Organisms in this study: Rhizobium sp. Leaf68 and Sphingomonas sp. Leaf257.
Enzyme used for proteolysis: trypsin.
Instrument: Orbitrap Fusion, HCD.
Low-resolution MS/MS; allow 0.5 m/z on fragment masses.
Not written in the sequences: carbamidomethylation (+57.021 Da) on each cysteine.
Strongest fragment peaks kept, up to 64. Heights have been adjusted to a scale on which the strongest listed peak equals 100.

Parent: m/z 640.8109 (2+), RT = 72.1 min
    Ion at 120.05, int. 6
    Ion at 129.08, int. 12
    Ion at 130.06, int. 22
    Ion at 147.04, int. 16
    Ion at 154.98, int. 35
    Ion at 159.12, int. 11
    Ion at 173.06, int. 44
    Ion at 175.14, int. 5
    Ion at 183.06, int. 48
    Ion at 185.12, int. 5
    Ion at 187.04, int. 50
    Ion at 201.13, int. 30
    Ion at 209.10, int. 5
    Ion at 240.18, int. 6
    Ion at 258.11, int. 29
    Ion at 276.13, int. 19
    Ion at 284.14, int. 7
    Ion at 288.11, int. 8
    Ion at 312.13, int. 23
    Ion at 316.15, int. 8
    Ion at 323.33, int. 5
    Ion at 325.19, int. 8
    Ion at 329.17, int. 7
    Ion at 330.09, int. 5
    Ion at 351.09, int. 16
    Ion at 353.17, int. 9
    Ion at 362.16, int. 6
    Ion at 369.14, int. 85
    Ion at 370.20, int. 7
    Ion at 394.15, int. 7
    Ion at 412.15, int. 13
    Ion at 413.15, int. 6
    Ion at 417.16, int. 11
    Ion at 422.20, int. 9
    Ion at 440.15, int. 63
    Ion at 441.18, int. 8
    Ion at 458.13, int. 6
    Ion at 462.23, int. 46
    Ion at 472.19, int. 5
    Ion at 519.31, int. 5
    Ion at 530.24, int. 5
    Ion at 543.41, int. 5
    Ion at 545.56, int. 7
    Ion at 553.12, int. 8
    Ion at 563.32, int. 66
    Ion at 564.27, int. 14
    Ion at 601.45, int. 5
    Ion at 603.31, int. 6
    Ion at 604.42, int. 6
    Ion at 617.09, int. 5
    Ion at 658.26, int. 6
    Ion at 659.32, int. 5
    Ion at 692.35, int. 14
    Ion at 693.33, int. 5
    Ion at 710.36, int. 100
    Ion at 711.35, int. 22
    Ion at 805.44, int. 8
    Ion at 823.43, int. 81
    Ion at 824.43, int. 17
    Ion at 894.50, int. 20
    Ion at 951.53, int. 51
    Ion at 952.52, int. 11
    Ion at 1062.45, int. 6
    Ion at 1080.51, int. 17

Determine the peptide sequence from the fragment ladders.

With m/z 640.8109 and charge 2+, the precursor has a neutral mass of 1279.607 Da.

y series, C-terminal end first, starting from the mass of water plus a proton (19.018):
y1 147.04: +128.02 = K/Q
y2 276.13: +129.09 = E
y3 462.23: +186.10 = W
y4 563.32: +101.09 = T
y5 710.36: +147.04 = F
y6 823.43: +113.07 = L/I
y7 894.50: +71.07 = A
y8 951.53: +57.03 = G
y9 1080.51: +128.98 = E
Interval from the last y ion to the full peptide (MH+): 200.10 = possibly A + E, or L/I + S, or T + V (order not shown)

b ladder as read from the N-terminus, with a proton (1.007) as the base:
b2 201.13: +200.12 = possibly A + E, or L/I + S, or T + V (order not shown)
b3 330.09: +128.96 = E
b ion 458.13: +128.04 = possibly K/Q, or A + G (order not shown)

The steps fix {200.12}EGALFTWE(K/Q), where a mass stands for residues that they leave open. Leu and Ile weigh the same, so both are written L.

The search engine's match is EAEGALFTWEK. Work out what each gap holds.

Gap 200.12 -> EA (200.080)
The peptide's calculated mass is 1279.608 Da.

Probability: 99%
Peak annotations: 120.05 = Imm-F | 129.08 = y1-H2O | 130.06 = y1-NH3 | 147.04 = y1 | 159.12 = Imm-W | 173.06 = a2 | 183.06 = b2-H2O | 201.13 = b2 | 258.11 = y2-H2O | 276.13 = y2 | 312.13 = b3-H2O | 330.09 = b3 | 369.14 = b4-H2O | 370.20 = b4-H2O isotope | 412.15 = y6^2 | 440.15 = b5-H2O | 441.18 = b5-H2O isotope | 458.13 = b5 | 462.23 = y3 | 563.32 = y4 | 564.27 = y4 isotope | 692.35 = y5-H2O | 710.36 = y5 | 711.35 = y5 isotope | 805.44 = y6-H2O | 823.43 = y6 | 824.43 = y6 isotope | 894.50 = y7 | 951.53 = y8 | 952.52 = y8 isotope | 1062.45 = y9-H2O | 1080.51 = y9